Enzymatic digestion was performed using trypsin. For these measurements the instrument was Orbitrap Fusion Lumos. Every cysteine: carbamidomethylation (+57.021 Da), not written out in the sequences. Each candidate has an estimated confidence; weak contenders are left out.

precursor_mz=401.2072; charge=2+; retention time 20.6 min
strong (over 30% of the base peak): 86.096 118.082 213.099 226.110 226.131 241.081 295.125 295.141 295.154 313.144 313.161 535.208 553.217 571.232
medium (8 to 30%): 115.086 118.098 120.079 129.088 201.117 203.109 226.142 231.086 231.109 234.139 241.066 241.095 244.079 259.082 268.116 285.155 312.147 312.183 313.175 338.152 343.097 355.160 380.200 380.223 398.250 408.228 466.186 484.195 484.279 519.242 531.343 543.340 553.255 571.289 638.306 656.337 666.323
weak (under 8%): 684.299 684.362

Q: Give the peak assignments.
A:
| m/z | ion |
|---|---|
| 118.08 | y1 +V |
| 259.08 | b2 +EE |
| 484.20 | b4 +PQ |
| 571.23 | b5 +S |
| 684.30 | b6 +I |
| 241.08 | b2-H2O |
| 466.19 | b4-H2O |
| 553.22 | b5-H2O |
| 666.32 | b6-H2O |
| 231.09 | a2 |
| 313.14 | PQS internal |
| 86.10 | imm(L/I) |

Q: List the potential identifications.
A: EEPQSIV, very high, 98%

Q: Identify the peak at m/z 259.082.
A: At m/z 259.082: b2, corresponding to the first 2 residues (EE), charge 1+.